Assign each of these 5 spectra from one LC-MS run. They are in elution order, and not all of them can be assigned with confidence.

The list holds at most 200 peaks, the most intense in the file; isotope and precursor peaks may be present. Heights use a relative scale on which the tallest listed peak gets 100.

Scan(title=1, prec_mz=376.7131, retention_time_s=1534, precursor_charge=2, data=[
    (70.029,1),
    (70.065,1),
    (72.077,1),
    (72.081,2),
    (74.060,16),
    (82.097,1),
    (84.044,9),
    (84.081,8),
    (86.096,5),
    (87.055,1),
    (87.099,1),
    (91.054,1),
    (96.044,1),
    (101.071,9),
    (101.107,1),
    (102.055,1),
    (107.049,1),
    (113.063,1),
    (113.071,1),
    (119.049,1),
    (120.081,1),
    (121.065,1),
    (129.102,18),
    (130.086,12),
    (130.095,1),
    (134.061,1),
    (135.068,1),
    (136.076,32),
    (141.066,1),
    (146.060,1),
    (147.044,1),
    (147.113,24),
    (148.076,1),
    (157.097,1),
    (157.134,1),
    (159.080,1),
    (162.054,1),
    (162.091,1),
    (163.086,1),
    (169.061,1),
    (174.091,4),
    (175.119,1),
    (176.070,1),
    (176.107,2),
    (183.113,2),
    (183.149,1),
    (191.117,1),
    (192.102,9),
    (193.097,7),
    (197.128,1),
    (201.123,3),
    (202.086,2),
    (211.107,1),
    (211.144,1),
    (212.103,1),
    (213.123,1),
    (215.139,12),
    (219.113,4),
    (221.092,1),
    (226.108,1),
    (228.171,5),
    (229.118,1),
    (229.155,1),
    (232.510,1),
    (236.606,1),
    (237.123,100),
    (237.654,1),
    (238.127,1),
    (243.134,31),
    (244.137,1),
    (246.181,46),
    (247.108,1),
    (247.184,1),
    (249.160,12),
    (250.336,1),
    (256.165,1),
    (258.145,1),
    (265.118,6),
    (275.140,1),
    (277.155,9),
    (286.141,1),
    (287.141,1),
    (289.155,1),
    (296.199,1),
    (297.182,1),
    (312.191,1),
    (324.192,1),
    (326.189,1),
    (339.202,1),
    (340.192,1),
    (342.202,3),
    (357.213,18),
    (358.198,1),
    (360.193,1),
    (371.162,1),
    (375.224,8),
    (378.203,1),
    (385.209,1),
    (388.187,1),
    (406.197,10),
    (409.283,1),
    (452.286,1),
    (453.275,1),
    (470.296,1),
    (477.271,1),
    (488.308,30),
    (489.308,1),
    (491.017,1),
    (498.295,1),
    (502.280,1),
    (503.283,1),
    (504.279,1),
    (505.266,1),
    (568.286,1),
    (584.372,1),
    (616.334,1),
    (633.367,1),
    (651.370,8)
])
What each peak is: no assignments
Call: unknown

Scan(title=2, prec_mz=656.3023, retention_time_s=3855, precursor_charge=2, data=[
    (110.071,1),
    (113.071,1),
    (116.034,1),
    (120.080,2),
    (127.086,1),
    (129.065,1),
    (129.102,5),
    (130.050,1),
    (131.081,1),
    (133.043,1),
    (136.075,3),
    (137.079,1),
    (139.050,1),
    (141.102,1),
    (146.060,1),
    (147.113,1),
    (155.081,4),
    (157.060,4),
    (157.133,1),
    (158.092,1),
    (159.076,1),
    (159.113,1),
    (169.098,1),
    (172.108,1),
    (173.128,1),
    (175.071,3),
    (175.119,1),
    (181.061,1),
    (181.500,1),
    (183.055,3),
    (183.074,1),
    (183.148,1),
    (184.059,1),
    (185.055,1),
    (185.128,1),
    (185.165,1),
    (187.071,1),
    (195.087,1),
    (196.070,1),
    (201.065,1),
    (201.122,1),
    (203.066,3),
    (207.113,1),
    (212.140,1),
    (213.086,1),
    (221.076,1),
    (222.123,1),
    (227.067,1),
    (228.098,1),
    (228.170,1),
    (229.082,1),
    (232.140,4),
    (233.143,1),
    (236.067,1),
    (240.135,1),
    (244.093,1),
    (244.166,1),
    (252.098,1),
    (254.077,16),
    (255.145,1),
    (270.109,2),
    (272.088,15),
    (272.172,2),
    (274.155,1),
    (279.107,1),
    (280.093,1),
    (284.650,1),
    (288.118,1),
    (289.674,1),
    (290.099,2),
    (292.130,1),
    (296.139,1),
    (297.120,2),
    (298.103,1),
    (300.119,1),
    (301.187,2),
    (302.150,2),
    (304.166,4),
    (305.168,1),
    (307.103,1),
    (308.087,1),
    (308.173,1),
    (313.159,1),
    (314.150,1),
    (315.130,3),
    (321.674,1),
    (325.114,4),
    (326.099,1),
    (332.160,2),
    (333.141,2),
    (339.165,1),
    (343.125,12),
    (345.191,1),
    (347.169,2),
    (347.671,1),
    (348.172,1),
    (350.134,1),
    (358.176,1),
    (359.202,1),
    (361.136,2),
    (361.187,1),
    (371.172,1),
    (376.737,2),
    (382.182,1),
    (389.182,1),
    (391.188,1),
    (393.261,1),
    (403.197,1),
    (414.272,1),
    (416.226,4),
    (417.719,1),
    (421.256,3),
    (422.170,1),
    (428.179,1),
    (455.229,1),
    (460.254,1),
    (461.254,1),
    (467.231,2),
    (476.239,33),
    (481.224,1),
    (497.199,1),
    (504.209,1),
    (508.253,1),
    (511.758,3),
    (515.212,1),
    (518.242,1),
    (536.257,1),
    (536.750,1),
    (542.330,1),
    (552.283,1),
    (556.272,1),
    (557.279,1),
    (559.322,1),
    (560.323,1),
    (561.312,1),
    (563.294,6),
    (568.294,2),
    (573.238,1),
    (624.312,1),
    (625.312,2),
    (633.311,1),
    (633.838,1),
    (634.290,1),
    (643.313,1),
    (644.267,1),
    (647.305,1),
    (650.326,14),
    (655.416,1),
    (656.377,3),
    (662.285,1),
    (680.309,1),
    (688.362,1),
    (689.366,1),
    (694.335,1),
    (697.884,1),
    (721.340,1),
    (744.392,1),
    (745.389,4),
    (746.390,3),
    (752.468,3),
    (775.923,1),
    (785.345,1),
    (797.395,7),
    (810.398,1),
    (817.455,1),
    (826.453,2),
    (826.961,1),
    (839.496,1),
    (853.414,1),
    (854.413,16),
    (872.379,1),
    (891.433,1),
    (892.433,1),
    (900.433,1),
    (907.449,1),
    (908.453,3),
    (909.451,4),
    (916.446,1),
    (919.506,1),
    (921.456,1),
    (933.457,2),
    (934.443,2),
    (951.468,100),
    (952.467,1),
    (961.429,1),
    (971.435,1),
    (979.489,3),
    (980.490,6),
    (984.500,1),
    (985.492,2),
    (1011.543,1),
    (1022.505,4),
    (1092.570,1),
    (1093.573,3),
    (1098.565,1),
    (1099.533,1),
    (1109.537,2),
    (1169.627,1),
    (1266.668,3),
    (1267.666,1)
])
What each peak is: no assignments
Call: none found

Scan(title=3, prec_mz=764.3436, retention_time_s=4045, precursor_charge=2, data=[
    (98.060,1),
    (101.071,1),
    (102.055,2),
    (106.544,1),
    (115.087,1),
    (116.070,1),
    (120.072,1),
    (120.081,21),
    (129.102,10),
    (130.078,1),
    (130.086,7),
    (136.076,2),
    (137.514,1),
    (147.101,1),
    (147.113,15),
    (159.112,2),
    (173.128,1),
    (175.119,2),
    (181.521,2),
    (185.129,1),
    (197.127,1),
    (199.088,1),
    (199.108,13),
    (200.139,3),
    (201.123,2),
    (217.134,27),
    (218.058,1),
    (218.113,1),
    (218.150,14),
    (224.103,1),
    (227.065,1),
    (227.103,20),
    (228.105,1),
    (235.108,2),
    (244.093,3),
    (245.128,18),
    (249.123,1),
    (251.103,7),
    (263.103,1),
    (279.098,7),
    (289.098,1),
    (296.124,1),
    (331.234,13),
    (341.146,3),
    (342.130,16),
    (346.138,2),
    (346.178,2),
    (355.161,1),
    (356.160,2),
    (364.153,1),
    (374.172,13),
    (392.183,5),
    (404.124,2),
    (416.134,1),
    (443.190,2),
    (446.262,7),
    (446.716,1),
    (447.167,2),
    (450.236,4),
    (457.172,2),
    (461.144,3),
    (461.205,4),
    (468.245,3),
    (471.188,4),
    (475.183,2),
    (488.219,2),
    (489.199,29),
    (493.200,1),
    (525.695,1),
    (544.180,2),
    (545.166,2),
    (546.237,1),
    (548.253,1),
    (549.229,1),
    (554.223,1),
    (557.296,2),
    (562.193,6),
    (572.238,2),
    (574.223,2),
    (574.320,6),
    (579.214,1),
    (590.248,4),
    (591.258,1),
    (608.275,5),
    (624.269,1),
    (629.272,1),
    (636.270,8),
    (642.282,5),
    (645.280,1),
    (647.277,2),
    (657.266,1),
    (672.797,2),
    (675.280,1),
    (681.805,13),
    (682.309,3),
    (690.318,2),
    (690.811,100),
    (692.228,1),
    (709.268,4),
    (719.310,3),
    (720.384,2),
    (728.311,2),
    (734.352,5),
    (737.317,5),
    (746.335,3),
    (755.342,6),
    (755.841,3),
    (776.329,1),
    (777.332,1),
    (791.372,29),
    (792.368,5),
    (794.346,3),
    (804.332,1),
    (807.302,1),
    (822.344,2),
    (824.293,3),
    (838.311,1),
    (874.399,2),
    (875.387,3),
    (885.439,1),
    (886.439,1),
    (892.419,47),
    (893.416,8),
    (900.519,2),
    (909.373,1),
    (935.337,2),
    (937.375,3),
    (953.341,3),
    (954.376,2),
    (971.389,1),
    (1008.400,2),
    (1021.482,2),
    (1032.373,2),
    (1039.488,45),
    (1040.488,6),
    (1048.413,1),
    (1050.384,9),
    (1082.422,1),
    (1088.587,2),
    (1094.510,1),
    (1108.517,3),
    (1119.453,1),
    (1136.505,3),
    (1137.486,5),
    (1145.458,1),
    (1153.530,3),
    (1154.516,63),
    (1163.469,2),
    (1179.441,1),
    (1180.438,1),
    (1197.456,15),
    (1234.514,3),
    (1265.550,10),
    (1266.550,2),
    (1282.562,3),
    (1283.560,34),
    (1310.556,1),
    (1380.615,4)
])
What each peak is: no assignments
Call: unassigned

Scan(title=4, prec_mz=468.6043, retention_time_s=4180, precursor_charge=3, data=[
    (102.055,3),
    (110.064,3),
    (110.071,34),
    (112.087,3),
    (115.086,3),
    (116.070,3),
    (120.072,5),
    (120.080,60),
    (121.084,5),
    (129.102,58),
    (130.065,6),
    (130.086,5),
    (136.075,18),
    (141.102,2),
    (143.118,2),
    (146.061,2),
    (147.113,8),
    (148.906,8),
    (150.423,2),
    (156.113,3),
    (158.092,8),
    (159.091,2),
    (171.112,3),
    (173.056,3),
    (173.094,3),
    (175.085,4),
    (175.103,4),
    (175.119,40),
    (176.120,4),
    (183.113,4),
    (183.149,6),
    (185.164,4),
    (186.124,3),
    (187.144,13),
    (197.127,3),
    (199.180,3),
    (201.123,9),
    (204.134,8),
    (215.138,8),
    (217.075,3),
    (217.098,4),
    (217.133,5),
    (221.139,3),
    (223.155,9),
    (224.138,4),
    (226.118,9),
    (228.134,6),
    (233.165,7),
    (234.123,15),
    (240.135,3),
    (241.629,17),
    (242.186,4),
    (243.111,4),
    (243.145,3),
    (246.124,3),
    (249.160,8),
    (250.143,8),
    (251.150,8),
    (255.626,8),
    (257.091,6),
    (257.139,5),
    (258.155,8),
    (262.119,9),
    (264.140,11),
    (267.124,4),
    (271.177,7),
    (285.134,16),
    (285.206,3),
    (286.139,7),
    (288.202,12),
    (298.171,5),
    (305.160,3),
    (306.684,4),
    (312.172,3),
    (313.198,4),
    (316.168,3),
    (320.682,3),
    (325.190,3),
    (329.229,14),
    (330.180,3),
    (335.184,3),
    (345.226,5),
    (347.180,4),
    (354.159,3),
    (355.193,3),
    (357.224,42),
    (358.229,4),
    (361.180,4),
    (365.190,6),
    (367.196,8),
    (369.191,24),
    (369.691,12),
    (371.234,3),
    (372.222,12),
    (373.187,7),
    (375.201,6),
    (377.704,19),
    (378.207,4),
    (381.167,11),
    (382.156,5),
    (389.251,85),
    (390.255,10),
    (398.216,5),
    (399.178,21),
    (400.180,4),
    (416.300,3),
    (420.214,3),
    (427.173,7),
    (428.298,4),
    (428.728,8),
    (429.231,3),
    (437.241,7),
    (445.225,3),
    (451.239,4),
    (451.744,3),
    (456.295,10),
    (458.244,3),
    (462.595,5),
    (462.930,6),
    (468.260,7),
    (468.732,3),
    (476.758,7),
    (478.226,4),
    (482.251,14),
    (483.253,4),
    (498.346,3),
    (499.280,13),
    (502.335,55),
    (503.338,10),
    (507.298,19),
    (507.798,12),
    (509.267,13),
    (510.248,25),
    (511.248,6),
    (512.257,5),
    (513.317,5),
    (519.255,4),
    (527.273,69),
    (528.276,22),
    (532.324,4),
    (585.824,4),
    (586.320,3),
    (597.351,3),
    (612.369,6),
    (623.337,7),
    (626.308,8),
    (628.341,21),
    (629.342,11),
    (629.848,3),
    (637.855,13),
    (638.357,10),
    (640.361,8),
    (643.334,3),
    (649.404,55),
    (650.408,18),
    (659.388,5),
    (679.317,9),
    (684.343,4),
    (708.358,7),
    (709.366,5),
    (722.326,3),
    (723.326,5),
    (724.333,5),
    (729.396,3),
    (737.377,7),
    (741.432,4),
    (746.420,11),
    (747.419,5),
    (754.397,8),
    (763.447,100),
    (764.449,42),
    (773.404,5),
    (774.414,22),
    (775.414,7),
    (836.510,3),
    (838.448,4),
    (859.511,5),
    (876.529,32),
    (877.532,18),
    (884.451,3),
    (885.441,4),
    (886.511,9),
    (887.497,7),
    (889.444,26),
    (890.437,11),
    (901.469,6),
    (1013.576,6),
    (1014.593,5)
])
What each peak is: no assignments
Call: no reliable match

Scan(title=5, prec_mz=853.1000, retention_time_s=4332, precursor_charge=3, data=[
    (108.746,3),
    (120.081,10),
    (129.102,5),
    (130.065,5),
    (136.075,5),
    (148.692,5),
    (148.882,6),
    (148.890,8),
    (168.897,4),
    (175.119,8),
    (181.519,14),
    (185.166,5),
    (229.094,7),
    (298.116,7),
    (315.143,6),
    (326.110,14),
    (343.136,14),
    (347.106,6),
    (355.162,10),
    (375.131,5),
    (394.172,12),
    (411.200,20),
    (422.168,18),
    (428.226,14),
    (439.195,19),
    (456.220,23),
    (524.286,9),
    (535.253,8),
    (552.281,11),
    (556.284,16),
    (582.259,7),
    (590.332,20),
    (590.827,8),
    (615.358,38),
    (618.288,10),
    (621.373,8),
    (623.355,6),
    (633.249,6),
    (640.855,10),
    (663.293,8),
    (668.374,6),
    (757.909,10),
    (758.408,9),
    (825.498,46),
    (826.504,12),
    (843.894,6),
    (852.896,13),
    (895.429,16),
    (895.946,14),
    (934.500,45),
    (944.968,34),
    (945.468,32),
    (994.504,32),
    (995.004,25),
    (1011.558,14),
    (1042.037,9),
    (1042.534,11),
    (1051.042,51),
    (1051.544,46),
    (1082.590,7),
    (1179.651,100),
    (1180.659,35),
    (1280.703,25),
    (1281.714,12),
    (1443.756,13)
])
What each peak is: no assignments
Call: unassigned

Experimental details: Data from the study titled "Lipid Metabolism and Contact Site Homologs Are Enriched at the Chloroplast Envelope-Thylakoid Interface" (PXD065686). Biological source: Lathyrus oleraceus. Conditions of this sample: material: chloroplast membrane fraction; extract: sucrose gradient membrane fraction, in-gel tryptic digest. The digest was prepared with trypsin. MS/MS acquired on Orbitrap Eclipse.